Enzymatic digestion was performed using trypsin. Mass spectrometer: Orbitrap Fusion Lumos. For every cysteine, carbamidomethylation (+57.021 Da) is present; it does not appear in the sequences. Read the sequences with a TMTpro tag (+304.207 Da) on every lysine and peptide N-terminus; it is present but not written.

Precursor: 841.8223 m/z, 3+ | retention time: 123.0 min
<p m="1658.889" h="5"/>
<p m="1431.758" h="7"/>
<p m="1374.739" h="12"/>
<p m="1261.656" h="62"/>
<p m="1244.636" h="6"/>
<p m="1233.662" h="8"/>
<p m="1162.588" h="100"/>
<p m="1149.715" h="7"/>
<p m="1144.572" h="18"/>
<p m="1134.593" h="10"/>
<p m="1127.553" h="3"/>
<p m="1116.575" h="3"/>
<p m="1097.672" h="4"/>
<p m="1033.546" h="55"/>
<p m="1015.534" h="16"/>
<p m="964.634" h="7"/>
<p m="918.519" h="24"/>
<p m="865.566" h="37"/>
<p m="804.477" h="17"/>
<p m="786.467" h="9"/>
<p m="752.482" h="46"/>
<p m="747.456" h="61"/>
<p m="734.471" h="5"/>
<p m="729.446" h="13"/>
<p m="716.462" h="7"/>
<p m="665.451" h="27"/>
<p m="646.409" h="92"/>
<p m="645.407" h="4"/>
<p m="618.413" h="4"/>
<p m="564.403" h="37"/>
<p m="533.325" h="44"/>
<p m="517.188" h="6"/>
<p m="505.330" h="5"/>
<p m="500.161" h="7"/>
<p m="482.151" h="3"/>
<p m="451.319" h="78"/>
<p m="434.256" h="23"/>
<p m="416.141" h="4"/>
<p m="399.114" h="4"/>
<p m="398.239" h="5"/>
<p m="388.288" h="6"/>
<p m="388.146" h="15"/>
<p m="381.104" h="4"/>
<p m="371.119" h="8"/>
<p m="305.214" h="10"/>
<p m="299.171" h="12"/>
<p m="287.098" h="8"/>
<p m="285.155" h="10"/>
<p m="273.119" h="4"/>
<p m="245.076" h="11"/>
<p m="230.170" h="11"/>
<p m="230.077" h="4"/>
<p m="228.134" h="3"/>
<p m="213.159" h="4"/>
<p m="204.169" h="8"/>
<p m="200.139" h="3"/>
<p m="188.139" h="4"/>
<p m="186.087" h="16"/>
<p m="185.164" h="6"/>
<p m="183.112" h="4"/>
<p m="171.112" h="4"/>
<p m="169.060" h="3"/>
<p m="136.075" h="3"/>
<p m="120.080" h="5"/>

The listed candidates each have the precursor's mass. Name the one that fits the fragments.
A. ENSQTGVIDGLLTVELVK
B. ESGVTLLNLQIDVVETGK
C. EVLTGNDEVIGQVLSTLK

Answer: C
b and y ions that find a matching peak: 3 for A, 2 for B and 19 for C.

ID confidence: 0.99
Peak assignments: {"y1": 451.319, "y2": 564.403, "y3": 665.451, "y4": 752.482, "y5": 865.566, "y6": 964.634, "y8": 1149.715, "b1": 434.256, "b2": 533.325, "b3": 646.409, "b4": 747.456, "b5": 804.477, "b6": 918.519, "b7": 1033.546, "b8": 1162.588, "b9": 1261.656, "b10": 1374.739, "b11": 1431.758, "b13": 1658.889, "y4-H2O": 734.471, "b4-H2O": 729.446, "b5-H2O": 786.467, "b7-H2O": 1015.534, "b8-H2O": 1144.572, "b9-NH3": 1244.636, "a2": 505.330, "a3": 618.413, "a8": 1134.593, "a9": 1233.662, "internal-IG": 171.112, "internal-VL-CO": 185.164, "internal-GQ": 186.087, "internal-QV-CO": 200.139, "internal-VL": 213.159, "internal-QV": 228.134, "internal-ND": 230.077, "internal-DE": 245.076, "internal-TGN": 273.119, "internal-GQV": 285.155, "internal-GND": 287.098, "internal-IGQ": 299.171, "internal-TGND": 388.146, "internal-VIGQ": 398.239, "internal-GNDE": 416.141, "whole tag": 305.214}